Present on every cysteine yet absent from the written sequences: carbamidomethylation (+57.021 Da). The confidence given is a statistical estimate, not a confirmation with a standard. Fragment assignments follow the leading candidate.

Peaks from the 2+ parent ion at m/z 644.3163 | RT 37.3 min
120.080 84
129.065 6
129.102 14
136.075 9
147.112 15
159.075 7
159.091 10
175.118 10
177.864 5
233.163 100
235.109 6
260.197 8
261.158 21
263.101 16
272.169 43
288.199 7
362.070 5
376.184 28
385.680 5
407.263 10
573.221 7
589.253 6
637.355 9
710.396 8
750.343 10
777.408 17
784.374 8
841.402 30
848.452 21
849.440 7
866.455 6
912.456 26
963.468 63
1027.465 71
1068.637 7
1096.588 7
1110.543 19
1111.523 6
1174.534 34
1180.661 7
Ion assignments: y1 +K (147.112), y2 +L (260.197), y3 +F (407.263), y5 +TE (637.355), y6 +M[+15.9949] (784.374), y7 +G (841.402), y8 +A (912.456), y9 +D (1027.465), y10 +F (1174.534), b2 +IF (261.158), b3 +D (376.184), y1-H2O (129.102), y7-CH4SO (777.408), y9-CH4SO (963.468), y10-CH4SO (1110.543), a2 (233.163), internal AG (129.065), internal FD (263.101), imm(F) (120.080)
Ranking: {"IFDAGM[+15.9949]TEFLK": "almost certain"}
Molecular formula: C59H90N12O18S
Monoisotopic mass: 1286.6217 Da
Mass error: -2.8 ppm
Share of listed intensity explained: 74%
Bonds covered: 9 of 10
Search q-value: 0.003
Neutral mass: 1286.618 Da
Residues the ladder does not order: T7-E8

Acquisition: Digestion enzyme: trypsin. Setup: Orbitrap Exploris 480, HCD.